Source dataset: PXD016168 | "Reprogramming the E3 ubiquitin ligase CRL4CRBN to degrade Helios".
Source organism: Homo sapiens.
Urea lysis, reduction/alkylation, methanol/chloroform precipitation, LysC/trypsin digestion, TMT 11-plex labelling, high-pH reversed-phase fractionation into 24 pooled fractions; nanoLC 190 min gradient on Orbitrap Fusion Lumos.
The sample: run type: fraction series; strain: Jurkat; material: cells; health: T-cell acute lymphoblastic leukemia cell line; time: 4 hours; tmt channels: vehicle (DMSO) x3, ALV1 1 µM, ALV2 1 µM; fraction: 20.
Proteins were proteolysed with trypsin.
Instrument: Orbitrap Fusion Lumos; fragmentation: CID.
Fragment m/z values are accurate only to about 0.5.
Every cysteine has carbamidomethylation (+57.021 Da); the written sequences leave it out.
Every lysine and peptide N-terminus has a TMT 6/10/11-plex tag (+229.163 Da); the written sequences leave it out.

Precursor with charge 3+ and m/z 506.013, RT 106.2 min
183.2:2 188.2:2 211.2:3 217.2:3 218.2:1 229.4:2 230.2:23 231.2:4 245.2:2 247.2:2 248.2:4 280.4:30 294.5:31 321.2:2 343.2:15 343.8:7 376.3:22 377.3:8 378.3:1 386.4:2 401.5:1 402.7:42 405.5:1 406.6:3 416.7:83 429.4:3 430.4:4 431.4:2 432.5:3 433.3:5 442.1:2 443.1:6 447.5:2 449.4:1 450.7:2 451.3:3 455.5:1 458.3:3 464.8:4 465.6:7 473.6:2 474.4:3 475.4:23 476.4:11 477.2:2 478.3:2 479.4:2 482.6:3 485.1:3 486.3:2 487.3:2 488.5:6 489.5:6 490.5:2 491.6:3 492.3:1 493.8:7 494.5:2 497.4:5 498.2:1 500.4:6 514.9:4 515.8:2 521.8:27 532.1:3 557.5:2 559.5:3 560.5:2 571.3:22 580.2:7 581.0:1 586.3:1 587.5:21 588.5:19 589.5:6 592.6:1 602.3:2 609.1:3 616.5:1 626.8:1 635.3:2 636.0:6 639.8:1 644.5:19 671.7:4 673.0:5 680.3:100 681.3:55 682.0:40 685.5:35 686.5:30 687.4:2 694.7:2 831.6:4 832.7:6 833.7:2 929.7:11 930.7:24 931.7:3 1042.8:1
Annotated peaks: y1 (376.3) | y2 (475.4) | y3 (588.5) | y4 (685.5) | y5 (832.7) | y6 (929.7) | b1 (587.5) | b1^2+ (294.5) | b3 (831.6) | b5^2+ (521.8) | a1 (559.5) | y4^2+ or b2^2+ (343.2) | y5^2+ or b3^2+ (416.7) | b6^2+ or y3-17 (571.3) | y3 M+1 (589.5) | y5 M+1 (833.7)
Possible peptides:
#1 KPFPLVK	strong
Formula: C66[13C]12H129N12[15N]3O14; Calculated mass: 1515.0157 Da; Bond coverage: 6 of 6; From protein: Tyrosine-protein kinase BAZ1B (BAZ1B, Q9UIG0); Location: 8-14; Organism: Homo sapiens; Neutral mass: 1515.017 Da; Residues the ladder does not order: none